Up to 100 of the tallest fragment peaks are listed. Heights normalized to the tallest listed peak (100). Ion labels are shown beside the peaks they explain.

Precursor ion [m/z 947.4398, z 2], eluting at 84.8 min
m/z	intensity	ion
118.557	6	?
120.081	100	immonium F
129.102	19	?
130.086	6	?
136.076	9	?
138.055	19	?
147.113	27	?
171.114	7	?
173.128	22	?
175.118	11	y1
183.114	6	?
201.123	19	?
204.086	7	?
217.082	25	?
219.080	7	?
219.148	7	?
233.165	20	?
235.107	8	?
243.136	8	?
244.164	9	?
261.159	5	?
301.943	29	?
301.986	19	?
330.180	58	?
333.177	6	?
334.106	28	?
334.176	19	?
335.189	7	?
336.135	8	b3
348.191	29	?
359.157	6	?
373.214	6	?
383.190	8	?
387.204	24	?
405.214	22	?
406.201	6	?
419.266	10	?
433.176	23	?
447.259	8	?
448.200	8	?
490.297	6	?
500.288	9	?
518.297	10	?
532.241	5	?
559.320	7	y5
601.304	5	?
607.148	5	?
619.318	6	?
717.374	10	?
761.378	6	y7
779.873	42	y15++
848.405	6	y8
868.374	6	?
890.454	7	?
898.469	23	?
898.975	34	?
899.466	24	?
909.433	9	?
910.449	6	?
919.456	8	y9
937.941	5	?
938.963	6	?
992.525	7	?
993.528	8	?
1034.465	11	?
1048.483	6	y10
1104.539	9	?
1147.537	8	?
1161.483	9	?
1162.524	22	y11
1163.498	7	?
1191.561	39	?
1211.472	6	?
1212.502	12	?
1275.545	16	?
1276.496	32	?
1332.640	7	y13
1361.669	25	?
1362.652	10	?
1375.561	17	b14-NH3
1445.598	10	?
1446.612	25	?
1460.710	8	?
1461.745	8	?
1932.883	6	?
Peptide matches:
1. MGFPEGLNEASSDGDVLR: 0.99
Chemical formula: C79H124N22O30S
Calculated mass: 1892.8574 Da
Precursor error: +4.0 ppm
Bond coverage: 9 of 17
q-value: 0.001
Observed mass: 1892.865 Da

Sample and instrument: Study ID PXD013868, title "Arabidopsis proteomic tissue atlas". The sample was sourced from Arabidopsis thaliana. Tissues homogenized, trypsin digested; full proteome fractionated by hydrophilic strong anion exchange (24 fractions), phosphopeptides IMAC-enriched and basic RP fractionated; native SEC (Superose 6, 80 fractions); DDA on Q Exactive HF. The sample: strain: Columbia-0; genotype: wild type. The sample was digested using trypsin. Fragment spectra were generated by HCD and measured on Q Exactive HF.